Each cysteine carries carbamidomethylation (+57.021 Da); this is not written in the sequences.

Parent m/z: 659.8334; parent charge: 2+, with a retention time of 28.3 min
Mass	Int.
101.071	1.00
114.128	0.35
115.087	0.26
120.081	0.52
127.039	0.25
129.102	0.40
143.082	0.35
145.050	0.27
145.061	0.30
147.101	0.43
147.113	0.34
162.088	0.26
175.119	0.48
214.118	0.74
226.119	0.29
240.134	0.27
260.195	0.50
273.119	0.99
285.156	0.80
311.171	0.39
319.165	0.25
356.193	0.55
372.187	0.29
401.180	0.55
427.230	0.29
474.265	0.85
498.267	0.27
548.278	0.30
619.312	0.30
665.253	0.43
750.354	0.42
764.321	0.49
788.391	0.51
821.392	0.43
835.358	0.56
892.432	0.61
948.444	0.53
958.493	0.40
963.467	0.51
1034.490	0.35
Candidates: {"AAAAAAAAMAGTASGR": "99%"}
Precursor mass error: +4.8 ppm | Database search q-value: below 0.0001 | Protein match: Cyclic nucleotide-binding domain-containing protein (CHLRE_01g069837v5, A0A2K3E8I9) | Neutral mass: 1317.652 Da | Residues the ladder does not order: G11-G15
Fragment ions: [(175.119, "y1"), (548.278, "y6"), (619.312, "y7"), (750.354, "y8"), (821.392, "y9"), (892.432, "y10"), (963.467, "y11"), (143.082, "b2"), (214.118, "b3"), (285.156, "b4"), (356.193, "b5"), (427.230, "b6"), (498.267, "b7"), (115.087, "a2")]

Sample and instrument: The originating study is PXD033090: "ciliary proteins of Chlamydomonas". Sample origin: Chlamydomonas reinhardtii. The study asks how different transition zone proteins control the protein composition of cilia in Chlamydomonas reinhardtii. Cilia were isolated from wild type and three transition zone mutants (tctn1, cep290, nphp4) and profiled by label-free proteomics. Sample conditions: strain: 21gr (CC-1690, mt+); genotype: wild type; material: cilia. The peptides result from digestion with trypsin. Recorded with HCD fragmentation (instrument: Q Exactive HF).